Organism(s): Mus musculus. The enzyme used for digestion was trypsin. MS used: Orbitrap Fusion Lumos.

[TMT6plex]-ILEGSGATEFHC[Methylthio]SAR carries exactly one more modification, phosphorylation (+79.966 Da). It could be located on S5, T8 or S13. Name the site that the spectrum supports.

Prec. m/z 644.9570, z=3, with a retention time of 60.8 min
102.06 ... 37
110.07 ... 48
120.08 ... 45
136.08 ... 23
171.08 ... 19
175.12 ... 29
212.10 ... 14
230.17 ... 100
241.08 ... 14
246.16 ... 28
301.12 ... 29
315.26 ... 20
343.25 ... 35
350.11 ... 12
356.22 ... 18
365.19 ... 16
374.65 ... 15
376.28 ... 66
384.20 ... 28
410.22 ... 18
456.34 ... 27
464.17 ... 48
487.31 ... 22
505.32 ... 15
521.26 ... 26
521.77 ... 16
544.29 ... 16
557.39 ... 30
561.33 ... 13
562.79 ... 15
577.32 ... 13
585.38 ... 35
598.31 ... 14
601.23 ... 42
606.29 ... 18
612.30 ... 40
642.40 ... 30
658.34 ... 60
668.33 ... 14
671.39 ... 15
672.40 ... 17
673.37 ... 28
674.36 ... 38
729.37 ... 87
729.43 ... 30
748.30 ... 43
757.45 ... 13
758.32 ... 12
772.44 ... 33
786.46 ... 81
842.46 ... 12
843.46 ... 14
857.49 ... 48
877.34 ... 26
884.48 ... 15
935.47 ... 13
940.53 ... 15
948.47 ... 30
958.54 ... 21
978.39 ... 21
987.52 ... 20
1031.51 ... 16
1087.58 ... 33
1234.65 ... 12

On the basis of b8 at 958.54, b9 at 1087.58 and b10 at 1234.65, the site that fits is S13, not T8. The evidence from b6 at 786.46, b7 at 857.49 and b9 at 1087.58 fits S13 and not S5. The site of modification is S13; the peptide is [TMT6plex]-ILEGSGATEFHC[Methylthio]S[Phospho]AR.

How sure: 99%
Explained peaks: 230.17 = tag ion; 786.46 = b6; 110.07 = immonium H; 464.17 = y4-H3PO4; 857.49 = b7; 120.08 = immonium F; 748.30 = y6-H3PO4; 601.23 = y5-H3PO4; 612.30 = p-H3PO4+++; 102.06 = immonium E; 343.25 = b1; 585.38 = b3; 1087.58 = b9; 557.39 = a3; 642.40 = b4; 729.43 = b5; 175.12 = y1; 301.12 = y5-H3PO4++; 246.16 = y2; 456.34 = b2; 877.34 = y7-H3PO4; 978.39 = y8-H3PO4; 958.54 = b8; 315.26 = a1; 374.65 = y6-H3PO4++; 940.53 = b8-H2O; 1234.65 = b10; 350.11 = y5++